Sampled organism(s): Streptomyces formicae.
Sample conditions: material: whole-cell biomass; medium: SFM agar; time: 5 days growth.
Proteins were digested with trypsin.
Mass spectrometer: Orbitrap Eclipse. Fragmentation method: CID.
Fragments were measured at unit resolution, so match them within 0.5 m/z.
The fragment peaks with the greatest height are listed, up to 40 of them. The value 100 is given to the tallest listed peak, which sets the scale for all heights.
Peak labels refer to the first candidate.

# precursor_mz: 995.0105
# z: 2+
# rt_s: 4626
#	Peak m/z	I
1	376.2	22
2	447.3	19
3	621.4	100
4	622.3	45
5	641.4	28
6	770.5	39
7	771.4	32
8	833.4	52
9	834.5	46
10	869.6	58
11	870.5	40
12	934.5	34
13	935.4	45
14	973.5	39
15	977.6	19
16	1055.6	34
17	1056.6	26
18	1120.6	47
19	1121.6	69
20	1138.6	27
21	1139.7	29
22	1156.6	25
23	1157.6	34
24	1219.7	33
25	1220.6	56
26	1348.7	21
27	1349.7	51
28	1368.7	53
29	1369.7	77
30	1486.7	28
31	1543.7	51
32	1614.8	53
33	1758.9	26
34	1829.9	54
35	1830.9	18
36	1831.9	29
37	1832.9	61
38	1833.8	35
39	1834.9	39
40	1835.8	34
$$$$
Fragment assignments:
ion	m/z
b1	376.2
b2	447.3
y5	621.4
y5+i	622.3
b4	641.4
b5	770.5
y7	833.4
b6	869.6
b6+i	870.5
y8	934.5
b7	1055.6
b7+i	1056.6
y9	1120.6
b8-H2O	1138.6
b8-NH3	1139.7
b8	1156.6
y10	1219.7
y11	1348.7
b10	1368.7
Proposed peptide: [+304.2071]-AAGHEVWTPDLFEGR, secure
Modified residues: a TMTpro tag on the N-terminus
Monoisotopic mass: 1988.0077 Da
Error: -0.6 ppm
Neutral mass: 1988.006 Da
Residues whose order the peaks leave open: G3-H4, P9-D10, L11-R15